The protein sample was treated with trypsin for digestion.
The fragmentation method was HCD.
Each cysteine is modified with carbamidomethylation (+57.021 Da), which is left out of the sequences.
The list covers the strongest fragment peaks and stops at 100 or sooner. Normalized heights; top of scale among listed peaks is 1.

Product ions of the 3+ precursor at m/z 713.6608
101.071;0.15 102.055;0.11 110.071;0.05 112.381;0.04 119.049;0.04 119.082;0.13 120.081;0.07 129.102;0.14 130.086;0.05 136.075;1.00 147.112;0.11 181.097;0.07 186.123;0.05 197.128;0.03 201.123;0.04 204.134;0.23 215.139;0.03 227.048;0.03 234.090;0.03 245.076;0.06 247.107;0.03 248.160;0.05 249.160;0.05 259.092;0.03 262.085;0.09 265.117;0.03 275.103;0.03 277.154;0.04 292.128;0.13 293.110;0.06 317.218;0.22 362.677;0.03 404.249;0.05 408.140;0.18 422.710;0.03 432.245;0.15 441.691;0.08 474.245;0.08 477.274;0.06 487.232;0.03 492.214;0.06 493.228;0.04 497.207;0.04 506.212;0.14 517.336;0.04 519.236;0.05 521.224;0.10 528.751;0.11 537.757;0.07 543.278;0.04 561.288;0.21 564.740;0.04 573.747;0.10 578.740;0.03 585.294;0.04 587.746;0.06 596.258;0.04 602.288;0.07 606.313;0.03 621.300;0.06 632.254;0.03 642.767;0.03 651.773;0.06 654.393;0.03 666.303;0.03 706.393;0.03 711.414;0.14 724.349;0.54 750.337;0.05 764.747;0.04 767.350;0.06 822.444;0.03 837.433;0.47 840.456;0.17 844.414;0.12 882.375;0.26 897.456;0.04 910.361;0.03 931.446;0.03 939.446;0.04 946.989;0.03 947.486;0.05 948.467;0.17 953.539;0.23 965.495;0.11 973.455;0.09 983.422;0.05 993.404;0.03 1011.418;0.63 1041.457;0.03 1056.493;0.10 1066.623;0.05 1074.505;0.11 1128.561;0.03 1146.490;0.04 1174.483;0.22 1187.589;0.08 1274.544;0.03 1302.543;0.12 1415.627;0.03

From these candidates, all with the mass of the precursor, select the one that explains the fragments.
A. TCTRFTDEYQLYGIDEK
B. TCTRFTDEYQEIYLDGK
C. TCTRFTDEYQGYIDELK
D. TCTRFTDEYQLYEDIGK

Selected: D, TCTRFTDEYQLYEDIGK.

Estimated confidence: 99%
Matched peaks:
Q immonium 101.071
E immonium 102.055
F immonium 120.081
y1-H2O 129.102
y1-NH3 130.086
Y immonium 136.075
y1 147.112
y2-H2O 186.123
y2 204.134
a2 234.090
internal DE 245.076
internal LY-CO 249.160
b2 262.085
internal LY 277.154
internal YQ 292.128
y3 317.218
y6²⁺ 362.677
internal DEY 408.140
y4 432.245
b7²⁺ 441.691
y8-H2O²⁺ 474.245
b8-H2O²⁺ 497.207
b8²⁺ 506.212
b4 519.236
internal LYED 521.224
y5-H2O 543.278
y5 561.288
b9-H2O²⁺ 578.740
b9²⁺ 587.746
b10-H2O²⁺ 642.767
b10²⁺ 651.773
b5 666.303
y6 724.349
b6 767.350
y7 837.433
b7 882.375
y15²⁺ 939.446
y8-H2O 947.486
y8-NH3 948.467
y8 965.495
a8 983.422
b8-H2O 993.404
b8 1011.418
y9 1128.561
a9 1146.490
b9 1174.483
a10 1274.544
b10 1302.543
b11 1415.627